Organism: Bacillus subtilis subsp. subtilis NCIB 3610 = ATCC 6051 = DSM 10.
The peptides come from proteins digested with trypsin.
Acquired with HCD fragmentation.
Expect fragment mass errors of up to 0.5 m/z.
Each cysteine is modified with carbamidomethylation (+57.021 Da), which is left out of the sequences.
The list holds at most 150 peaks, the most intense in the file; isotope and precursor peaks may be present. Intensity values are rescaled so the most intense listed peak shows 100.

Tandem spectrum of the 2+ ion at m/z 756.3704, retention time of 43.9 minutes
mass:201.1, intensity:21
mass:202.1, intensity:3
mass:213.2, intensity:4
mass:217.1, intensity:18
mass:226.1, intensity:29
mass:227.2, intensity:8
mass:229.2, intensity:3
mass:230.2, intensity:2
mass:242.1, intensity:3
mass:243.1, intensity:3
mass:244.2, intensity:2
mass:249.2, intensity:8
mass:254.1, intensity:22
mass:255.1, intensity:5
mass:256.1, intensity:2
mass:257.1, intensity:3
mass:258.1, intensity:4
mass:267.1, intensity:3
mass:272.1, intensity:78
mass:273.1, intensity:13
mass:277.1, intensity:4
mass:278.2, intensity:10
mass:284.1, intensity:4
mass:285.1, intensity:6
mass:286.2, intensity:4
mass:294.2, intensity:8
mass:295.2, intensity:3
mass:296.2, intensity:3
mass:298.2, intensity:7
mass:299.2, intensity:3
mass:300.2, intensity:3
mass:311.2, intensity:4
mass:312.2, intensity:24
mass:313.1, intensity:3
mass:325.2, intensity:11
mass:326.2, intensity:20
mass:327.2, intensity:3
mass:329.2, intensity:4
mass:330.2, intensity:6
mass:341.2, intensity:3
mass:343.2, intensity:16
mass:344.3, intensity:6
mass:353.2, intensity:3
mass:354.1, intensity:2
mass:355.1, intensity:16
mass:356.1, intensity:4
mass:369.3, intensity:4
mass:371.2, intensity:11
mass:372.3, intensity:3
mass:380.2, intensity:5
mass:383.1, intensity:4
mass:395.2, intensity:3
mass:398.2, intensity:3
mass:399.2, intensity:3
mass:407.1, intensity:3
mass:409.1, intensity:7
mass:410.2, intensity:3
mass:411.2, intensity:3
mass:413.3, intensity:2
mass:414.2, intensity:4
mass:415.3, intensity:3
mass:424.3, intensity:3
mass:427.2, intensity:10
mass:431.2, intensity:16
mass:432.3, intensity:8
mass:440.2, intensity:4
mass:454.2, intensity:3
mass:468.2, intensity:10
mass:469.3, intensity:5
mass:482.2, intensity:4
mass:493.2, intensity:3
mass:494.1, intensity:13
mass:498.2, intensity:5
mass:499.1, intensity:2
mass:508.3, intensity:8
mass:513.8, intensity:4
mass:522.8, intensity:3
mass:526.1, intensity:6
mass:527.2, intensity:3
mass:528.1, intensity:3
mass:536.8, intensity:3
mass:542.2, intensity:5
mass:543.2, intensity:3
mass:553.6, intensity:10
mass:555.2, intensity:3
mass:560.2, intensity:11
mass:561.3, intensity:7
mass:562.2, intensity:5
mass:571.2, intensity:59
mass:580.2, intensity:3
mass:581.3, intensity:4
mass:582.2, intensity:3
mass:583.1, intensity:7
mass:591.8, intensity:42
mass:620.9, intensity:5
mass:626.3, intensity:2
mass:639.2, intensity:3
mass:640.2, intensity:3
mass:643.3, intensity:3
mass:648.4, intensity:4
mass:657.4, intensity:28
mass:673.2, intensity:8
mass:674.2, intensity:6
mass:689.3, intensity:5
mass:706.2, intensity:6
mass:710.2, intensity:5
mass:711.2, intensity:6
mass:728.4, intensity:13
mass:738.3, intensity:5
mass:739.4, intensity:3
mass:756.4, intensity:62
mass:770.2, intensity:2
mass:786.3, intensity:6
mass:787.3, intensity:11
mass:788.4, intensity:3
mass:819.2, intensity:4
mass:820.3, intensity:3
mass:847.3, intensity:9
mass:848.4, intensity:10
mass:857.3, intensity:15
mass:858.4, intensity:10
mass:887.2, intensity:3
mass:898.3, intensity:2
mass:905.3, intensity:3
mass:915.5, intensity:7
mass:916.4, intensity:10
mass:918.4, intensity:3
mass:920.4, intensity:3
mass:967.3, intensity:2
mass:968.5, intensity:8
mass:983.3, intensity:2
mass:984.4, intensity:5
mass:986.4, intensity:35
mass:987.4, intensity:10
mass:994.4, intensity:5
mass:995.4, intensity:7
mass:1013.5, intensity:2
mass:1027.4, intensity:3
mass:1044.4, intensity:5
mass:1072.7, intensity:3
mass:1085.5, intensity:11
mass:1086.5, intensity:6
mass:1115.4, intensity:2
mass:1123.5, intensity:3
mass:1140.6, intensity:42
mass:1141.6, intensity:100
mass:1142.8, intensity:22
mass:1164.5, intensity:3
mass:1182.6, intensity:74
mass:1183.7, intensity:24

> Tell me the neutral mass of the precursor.
1510.726 Da, i.e. (m/z − 1.00728) × 2.

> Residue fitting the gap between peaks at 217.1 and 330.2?
Gap 113.1: leucine or isoleucine (L/I), residue mass 113.1.

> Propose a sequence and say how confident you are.
DTIPVETVYSEMK
How sure: almost certain, 99%
Close rivals: none

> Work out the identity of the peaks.
| m/z | ion |
|---|---|
| 217.1 | b2 |
| 278.2 | y2 |
| 312.2 | b3-H2O |
| 330.2 | b3 |
| 407.1 | y3 |
| 427.2 | b4 |
| 494.1 | y4 |
| 508.3 | b5-H2O |
| 591.8 | y10++ |
| 657.4 | y5 |
| 728.4 | a7 |
| 857.3 | y7 |
| 858.4 | y7 isotope |
| 968.5 | y8-H2O |
| 986.4 | y8 |
| 987.4 | y8 isotope |
| 1085.5 | y9 |
| 1086.5 | y9 isotope |
| 1182.6 | y10 |
| 1183.7 | y10 isotope |

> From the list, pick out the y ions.
y2, y3, y4, y5, y7, y8, y9 and y10.

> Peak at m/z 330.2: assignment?
The peak at m/z 330.2 is the ion b3, which here means the first 3 residues (DTI), charge 1+.

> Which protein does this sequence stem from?
Carboxy-terminal processing protease CtpA (ctpA, O34666), residues 186 to 198.